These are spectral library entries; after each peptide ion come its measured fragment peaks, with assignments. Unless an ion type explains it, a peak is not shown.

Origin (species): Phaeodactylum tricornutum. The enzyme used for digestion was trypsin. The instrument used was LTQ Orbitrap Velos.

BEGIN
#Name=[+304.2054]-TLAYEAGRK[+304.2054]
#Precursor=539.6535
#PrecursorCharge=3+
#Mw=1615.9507
m/z  Intensität  Zuordnung
102.054  171  imm E
136.075  999  imm Y
305.209  451  intact tag
368.240  843  y4++
406.257  487  b1
451.313  577  y1
501.331  209  b2-H2O
514.295  219  y6++
519.339  452  b2
533.652  652  precursor-H2O+++
549.810  471  y7++
583.826  265  b8++
590.379  919  b3
606.355  319  y8++
647.411  245  y3-NH3
718.441  216  y4-NH3
753.442  249  b4
864.506  168  y5
882.474  289  b5
1027.585  285  y6
1098.610  320  y7
1211.729  168  y8
END
Confidence: secure

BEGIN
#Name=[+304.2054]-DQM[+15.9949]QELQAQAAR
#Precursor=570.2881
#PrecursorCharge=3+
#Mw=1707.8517
m/z  Intensität  Zuordnung
101.071  259  imm Q
102.055  110  imm E
175.119  259  y1
242.150  76  int. LQ
246.156  91  y2
258.109  114  int. QE
276.102  104  int. QM[+15.9949]
317.194  189  y3
420.237  669  b1
442.227  250  int. ELQA
445.255  247  y4
516.289  806  y5
520.298  107  a2
548.296  842  b2
627.323  185  y6-NH3
631.331  105  b3-CH4SO
644.347  999  y6
695.331  379  b3
740.410  71  y7-NH3
757.432  825  y7
823.391  192  b4
868.463  68  y8-H2O
886.474  385  y8
888.438  91  b5-CH4SO
952.431  323  b5
997.505  104  y9-NH3
1014.534  195  y9
1065.523  70  b6
END
Confidence: secure

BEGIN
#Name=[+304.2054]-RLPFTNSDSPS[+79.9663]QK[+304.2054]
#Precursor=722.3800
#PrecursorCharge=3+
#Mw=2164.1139
m/z  Intensität  Zuordnung
373.228  119  y4-H3PO4++
409.758  66  b4++
422.215  109  y4++
451.314  250  y1
460.281  68  b5++
461.312  104  b1
517.303  171  b6++
546.396  83  a2
557.363  58  b2-NH3
560.824  87  b7++
562.342  109  y2-NH3
574.396  78  b2
579.370  166  y2
609.324  109  b8-H2O++
609.824  116  b8-NH3++
618.334  999  b8++
648.393  166  y3-H3PO4
652.844  204  b9-H2O++
661.849  375  b9++
689.715  764  precursor-H3PO4+++
745.448  271  y4-H3PO4
832.486  151  y5-H3PO4
1033.584  138  b6
1235.665  367  b8
1304.688  182  b9-H2O
1322.689  151  b9
END
Confidence: secure